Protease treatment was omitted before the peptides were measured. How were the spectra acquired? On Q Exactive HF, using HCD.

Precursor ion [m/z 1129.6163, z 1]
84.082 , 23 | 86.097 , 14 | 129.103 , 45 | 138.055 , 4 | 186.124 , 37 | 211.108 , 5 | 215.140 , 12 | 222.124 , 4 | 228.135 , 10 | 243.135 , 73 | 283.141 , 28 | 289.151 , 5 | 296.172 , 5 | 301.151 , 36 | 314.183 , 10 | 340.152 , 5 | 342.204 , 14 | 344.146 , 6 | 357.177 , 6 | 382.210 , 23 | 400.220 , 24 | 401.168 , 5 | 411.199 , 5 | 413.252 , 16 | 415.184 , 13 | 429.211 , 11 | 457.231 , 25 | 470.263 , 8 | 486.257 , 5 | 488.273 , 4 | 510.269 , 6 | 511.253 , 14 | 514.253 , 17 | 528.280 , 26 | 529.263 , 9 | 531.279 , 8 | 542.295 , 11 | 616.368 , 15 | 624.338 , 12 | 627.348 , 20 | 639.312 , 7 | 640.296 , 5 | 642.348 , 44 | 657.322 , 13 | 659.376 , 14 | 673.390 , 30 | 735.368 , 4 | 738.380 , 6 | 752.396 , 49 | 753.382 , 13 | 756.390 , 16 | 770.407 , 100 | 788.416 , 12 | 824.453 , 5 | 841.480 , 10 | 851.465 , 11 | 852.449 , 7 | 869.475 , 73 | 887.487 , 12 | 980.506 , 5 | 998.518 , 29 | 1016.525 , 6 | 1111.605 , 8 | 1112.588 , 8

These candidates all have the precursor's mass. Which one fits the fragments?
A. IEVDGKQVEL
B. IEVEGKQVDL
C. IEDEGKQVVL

A - IEVDGKQVEL.

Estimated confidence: secure, 99%
Fragment assignments: y4 at 488.273 | y5 +K at 616.368 | y6 +G at 673.390 | y7 +D at 788.416 | y8 +V at 887.487 | y9 +E at 1016.525 | b2 +IE at 243.135 | b3 +V at 342.204 | b4 +D at 457.231 | b5 +G at 514.253 | b6 +K at 642.348 | b7 +Q at 770.407 | b8 +V at 869.475 | b9 +E at 998.518 | y4-H2O at 470.263 | b6-H2O at 624.338 | b7-H2O at 752.396 | b7-NH3 at 753.382 | b8-H2O at 851.465 | b8-NH3 at 852.449 | b9-H2O at 980.506 | a2 at 215.140 | a5 at 486.257 | a8 at 841.480 | parent-H2O at 1111.605 | parent-NH3 at 1112.588 | internal GK at 186.124 | internal QV at 228.135 | internal DGK at 301.151 | internal GKQ at 314.183 | internal EVD at 344.146 | internal QVE at 357.177 | internal VDGK at 400.220 | internal EVDG at 401.168 | internal GKQV at 413.252 | internal DGKQ at 429.211 | imm K-NH3 at 84.082 | imm L/I at 86.097